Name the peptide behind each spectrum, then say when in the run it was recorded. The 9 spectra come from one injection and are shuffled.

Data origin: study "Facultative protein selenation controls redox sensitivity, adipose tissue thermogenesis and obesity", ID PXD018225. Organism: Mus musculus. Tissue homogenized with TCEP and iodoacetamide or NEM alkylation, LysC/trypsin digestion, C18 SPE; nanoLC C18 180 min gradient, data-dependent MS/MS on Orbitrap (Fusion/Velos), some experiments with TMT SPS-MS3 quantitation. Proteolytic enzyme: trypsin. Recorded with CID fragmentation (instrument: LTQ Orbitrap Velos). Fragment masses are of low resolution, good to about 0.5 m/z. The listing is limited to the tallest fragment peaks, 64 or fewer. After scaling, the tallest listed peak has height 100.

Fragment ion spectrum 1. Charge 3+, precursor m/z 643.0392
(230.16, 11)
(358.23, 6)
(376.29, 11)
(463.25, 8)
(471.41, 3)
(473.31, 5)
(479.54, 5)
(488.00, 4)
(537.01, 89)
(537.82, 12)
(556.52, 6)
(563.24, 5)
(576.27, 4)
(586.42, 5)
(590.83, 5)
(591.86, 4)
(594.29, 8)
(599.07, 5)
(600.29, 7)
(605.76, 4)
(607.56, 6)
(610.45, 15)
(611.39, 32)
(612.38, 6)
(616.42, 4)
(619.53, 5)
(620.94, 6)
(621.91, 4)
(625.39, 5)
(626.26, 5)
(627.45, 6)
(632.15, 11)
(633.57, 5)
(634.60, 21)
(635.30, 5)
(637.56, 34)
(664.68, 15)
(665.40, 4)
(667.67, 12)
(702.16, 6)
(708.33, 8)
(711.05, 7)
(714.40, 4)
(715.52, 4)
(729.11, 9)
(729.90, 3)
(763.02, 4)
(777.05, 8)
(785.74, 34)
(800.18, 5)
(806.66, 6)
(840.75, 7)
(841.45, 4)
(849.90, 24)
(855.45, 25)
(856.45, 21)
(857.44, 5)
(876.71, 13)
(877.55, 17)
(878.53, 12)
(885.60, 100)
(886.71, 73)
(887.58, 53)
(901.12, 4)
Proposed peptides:
1. [+229.1629]-QLEK[+229.1629]DFNSMK[+229.1629] - 0.99
Assigned peaks:
ion	m/z
b5++	537.01
y9++	785.74
y5	855.45
y7++	664.68
b6++	610.45
b7++	667.67
y1	376.29
y8++	729.11
y3	594.29
y4	708.33
b3	600.29
b8++	711.05
y3-H2O	576.27
b2	471.41
Recorded at 32.8 min

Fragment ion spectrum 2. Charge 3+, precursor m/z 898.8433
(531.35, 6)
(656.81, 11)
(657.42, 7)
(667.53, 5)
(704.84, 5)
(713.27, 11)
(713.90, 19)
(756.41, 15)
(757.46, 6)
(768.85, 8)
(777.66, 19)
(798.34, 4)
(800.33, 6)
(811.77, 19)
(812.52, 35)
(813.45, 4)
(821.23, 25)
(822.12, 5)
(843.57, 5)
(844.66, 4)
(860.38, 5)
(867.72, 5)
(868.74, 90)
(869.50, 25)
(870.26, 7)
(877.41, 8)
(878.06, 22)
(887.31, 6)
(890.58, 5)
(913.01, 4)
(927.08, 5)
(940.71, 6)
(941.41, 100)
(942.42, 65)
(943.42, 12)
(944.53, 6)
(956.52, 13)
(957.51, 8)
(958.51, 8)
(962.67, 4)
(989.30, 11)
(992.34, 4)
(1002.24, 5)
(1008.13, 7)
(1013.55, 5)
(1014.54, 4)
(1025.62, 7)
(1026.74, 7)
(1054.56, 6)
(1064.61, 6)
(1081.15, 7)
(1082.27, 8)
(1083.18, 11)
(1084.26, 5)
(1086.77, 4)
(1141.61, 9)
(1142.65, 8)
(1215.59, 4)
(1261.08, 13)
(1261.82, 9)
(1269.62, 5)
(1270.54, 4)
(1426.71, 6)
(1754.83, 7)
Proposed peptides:
1. [+229.1629]-ALQTLSLGGNQLQSIPAEIENLR - 0.99
Assigned peaks:
ion	m/z
y8	941.41
b15-H2O++	868.74
y8 13C	942.42
b14++	821.23
b12++	713.90
b14-H2O++	811.77
b13++	777.66
b22++	1261.08
b7	956.52
b11++	656.81
y10	1141.61
y10 13C	1142.65
b7 13C	957.51
b15++	877.41
y9	1054.56
y4	531.35
y11	1269.62
b8	1013.55
b6	843.57
y11 13C	1270.54
Recorded at 120.9 min

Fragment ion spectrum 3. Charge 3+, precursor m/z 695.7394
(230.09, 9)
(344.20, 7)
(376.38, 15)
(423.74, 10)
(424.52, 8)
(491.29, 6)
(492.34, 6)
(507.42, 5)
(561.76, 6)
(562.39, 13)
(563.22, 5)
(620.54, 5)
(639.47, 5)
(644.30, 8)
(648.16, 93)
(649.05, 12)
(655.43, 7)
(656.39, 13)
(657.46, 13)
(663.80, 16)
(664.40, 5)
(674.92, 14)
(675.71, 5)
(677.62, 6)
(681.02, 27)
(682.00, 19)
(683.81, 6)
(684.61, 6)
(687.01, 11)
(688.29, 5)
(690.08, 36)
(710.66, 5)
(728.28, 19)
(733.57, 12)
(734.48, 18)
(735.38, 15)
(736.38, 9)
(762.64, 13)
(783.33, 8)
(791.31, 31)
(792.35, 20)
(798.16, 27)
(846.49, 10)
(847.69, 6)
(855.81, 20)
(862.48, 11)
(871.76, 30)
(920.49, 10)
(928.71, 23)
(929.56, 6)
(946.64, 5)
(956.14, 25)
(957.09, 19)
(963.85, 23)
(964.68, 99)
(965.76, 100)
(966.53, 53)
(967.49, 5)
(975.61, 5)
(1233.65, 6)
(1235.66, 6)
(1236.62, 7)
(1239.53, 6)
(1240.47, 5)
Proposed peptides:
1. [+229.1629]-NFANDATFEIK[+229.1629]K[+229.1629] - 0.99
Assigned peaks:
ion	m/z
y7++	648.16
precursor-H2O+++	690.08
b5	791.31
y11++	871.76
y10++	798.16
b5 13C	792.35
b11++	855.81
y1	376.38
y9++	762.64
b3	562.39
y2	733.57
b6	862.48
y3 or b11-H2O++	846.49
b1	344.20
b9	1239.53
b2	491.29
b9 13C	1240.47
b3 13C	563.22
y4	975.61
b9++	620.54
Recorded at 45.2 min

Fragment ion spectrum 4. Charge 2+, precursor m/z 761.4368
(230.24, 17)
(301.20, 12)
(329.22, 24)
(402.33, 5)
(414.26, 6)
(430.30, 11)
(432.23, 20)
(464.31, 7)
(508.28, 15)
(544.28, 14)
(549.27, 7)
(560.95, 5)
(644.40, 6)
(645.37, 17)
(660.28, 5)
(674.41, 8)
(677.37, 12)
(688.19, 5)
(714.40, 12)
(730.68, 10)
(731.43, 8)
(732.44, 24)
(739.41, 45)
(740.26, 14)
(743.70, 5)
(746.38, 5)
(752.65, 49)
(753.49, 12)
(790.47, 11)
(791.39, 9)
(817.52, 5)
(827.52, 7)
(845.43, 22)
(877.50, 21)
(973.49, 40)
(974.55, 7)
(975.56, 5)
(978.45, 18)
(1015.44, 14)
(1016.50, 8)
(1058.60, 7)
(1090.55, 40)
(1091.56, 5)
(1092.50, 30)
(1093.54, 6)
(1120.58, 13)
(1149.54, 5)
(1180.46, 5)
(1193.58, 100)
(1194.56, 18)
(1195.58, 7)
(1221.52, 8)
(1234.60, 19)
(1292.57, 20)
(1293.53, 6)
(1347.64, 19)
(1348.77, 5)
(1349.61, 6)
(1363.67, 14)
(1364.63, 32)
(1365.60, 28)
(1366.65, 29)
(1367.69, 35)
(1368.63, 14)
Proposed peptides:
1. [+229.1629]-VTNTSIQFNLR - 0.99
Assigned peaks:
ion	m/z
y10	1193.58
precursor-H2O++	752.65
b7	973.49
y9	1092.50
b1	329.22
b5	732.44
b6	845.43
y7	877.50
b10	1347.64
b9	1234.60
y10 13C	1194.56
y8	978.45
b4	645.37
b3	544.28
b8	1120.58
b5-H2O	714.40
a1	301.20
y5	677.37
y6	790.47
b2	430.30
y4	549.27
b6-H2O	827.52
b7 13C	974.55
y9 13C	1093.54
a6	817.52
y5-NH3	660.28
b10 13C	1348.77
Recorded at 45.9 min

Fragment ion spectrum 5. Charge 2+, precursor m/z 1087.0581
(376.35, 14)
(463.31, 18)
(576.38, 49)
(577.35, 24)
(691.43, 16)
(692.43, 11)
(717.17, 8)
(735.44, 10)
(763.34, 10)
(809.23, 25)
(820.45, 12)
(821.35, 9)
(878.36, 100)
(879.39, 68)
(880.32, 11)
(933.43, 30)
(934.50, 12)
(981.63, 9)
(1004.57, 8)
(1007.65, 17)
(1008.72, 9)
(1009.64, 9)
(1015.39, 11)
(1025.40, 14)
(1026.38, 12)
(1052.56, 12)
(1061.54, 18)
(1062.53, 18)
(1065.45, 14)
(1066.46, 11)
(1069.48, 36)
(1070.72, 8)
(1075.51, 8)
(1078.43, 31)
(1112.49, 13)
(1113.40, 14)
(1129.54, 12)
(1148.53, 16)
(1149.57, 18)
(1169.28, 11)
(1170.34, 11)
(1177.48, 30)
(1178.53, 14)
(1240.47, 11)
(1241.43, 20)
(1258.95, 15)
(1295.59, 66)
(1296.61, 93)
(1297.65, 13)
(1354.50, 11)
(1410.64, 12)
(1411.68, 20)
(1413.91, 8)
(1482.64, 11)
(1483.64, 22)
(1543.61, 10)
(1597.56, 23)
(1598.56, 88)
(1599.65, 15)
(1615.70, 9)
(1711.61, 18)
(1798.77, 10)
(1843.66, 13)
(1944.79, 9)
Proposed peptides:
1. [+229.1629]-TC[+125.0477]GFDFSGALEDISK[+229.1629] - 0.99
Assigned peaks:
ion	m/z
b5	878.36
b5 13C	879.39
y10	1295.59
y3	576.38
y6	933.43
y3 13C	577.35
b12	1597.56
y8	1061.54
y2	463.31
y9	1148.53
y4	691.43
b6	1025.40
y1	376.35
b7	1112.49
y5	820.45
y6 13C	934.50
y11	1410.64
b11	1482.64
b9	1240.47
b8	1169.28
b4	763.34
a4	735.44
y7	1004.57
Recorded at 149.1 min

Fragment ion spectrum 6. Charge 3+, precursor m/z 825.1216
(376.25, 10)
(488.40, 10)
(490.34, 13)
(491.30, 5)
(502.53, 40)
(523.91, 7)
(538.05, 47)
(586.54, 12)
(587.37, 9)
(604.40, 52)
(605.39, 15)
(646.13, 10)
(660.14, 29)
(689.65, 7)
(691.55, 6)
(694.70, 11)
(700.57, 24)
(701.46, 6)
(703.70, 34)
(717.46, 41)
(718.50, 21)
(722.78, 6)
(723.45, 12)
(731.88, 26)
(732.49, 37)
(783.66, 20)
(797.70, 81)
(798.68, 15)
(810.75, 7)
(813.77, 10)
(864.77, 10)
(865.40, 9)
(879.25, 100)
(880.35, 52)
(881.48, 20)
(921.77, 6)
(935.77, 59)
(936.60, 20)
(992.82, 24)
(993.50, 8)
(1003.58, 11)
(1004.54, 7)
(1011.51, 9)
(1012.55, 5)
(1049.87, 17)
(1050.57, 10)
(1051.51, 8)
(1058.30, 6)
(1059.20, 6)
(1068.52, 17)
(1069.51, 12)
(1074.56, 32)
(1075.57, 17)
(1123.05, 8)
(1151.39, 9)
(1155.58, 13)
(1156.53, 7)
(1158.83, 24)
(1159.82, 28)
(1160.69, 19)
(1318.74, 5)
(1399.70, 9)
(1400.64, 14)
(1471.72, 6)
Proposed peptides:
1. [+229.1629]-EK[+229.1629]GTEAPFSGMYLNNK[+229.1629] - 0.99
Assigned peaks:
ion	m/z
b12++ or y14++	879.25
b11++	797.70
b13++	935.77
y3	604.40
b6++	538.05
y4	717.46
b5++	502.53
b9++	703.70
b6	1074.56
b8++	660.14
b10++	731.88
b14++	992.82
y10++	700.57
y4 13C	718.50
b6 13C	1075.57
y7	1068.52
y3 13C	605.39
y2	490.34
y8	1155.58
y7 13C	1069.51
b7++	586.54
b5	1003.58
y7-H2O	1050.57
y1	376.25
y10	1399.70
y6	1011.51
y6-H2O	993.50
y8 13C	1156.53
b5 13C	1004.54
b10-H2O++	722.78
y15++	1058.30
y10-H2O++	691.55
y6 13C	1012.55
b8	1318.74
y2 13C	491.30
Recorded at 42.2 min

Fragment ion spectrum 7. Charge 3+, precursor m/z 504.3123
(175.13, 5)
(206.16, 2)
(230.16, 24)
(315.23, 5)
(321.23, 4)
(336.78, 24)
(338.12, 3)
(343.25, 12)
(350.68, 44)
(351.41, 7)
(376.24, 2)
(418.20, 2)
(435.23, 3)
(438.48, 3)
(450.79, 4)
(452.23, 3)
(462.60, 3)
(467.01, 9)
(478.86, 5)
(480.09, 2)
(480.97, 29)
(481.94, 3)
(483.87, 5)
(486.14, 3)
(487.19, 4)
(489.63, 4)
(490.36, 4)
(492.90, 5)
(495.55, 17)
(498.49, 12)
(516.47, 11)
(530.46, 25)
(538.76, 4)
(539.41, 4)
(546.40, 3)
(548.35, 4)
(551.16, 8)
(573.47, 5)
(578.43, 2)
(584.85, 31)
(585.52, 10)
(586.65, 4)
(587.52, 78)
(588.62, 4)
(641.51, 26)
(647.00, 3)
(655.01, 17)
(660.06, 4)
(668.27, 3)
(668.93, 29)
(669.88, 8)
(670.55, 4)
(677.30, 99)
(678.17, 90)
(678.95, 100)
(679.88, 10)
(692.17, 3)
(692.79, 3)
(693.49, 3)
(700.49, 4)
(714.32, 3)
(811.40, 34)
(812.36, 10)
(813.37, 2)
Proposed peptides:
1. [+229.1629]-LK[+229.1629]PYVNYR - 0.99
Assigned peaks:
ion	m/z
b6++	587.52
b2++	350.68
y6	811.40
y7++	584.85
b7++	668.93
b4++	480.97
b5++	530.46
b1	343.25
precursor-H2O+++	498.49
y6 13C	812.36
y4	551.16
a1	315.23
y1	175.13
b2	700.49
y3	452.23
y5	714.32
y2	338.12
Recorded at 25.1 min

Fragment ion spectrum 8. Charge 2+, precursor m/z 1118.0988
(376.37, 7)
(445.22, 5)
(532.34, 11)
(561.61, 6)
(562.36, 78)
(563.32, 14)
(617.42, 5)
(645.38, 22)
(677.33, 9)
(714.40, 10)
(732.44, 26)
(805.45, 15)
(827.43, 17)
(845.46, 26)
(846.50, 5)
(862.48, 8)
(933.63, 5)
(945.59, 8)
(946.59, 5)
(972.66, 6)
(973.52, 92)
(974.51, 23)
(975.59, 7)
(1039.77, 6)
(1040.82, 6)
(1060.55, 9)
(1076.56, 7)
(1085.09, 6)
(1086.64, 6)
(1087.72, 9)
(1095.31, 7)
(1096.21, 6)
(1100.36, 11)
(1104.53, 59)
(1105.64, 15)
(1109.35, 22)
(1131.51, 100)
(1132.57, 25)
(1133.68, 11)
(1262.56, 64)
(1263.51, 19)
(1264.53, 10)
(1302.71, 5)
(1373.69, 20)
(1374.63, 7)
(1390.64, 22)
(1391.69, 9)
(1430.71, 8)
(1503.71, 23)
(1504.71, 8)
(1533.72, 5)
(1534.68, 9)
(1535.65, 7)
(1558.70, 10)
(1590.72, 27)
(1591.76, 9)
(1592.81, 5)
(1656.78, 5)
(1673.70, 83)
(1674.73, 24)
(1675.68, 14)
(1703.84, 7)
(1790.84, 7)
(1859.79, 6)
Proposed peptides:
1. [+229.1629]-SQSLSLQMPTQQDWK[+229.1629] - 0.99
Assigned peaks:
ion	m/z
y7	1131.51
b7	973.52
b13	1673.70
y2	562.36
y8	1262.56
b8	1104.53
y11	1590.72
b5	732.44
b6	845.46
y7 13C	1132.57
b13 13C	1674.73
b7 13C	974.51
y10	1503.71
y9	1390.64
b4	645.38
precursor-H2O++	1109.35
y9-NH3	1373.69
y8 13C	1263.51
b6-H2O	827.43
b8 13C	1105.64
y4	805.45
y2 13C	563.32
b3	532.34
b12	1558.70
b5-H2O	714.40
y3	677.33
y9 13C	1391.69
y11 13C	1591.76
b11	1430.71
y10 13C	1504.71
a8	1076.56
y9-NH3 13C	1374.63
y13	1790.84
y1	376.37
y12	1703.84
b14	1859.79
b8-H2O	1086.64
b10	1302.71
b2	445.22
b6 13C	846.50
a4	617.42
y5	933.63
b13-NH3	1656.78
Recorded at 65.2 min

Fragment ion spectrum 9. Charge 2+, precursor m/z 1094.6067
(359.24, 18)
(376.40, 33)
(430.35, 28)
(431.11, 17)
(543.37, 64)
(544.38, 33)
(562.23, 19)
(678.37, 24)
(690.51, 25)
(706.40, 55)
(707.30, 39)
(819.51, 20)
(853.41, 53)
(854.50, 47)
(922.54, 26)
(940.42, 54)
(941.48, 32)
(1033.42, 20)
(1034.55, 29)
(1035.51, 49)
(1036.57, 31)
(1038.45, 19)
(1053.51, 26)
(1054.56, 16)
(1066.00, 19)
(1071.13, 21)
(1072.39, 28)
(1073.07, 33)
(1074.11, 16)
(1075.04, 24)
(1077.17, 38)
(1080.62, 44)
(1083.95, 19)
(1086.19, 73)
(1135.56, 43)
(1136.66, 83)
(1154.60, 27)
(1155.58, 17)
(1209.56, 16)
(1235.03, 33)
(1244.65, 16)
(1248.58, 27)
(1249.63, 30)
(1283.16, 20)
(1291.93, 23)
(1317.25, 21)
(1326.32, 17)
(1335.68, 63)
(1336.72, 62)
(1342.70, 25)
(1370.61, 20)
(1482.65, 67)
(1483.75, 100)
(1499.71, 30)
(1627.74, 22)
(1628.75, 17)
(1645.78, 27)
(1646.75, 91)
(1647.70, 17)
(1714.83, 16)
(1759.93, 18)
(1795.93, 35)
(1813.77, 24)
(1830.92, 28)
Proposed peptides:
1. [+229.1629]-EALYFSLTNTEQSVK[+229.1629] - 0.99
Assigned peaks:
ion	m/z
b8-H2O	1136.66
y11	1482.65
b3	543.37
y10	1335.68
y10 13C	1336.72
b4	706.40
b6	940.42
b5	853.41
b7-H2O	1035.51
y8	1135.56
y1	376.40
b6 13C	941.48
b7-H2O 13C	1036.57
y7	1034.55
b2	430.35
b8	1154.60
y9	1248.58
y12	1645.78
b7	1053.51
b6-H2O	922.54
y4	690.51
a4	678.37
y12-H2O	1627.74
y5	819.51
y3	562.23
b1 or y1-NH3	359.24
b8 13C	1155.58
b7 13C	1054.56
Recorded at 73.5 min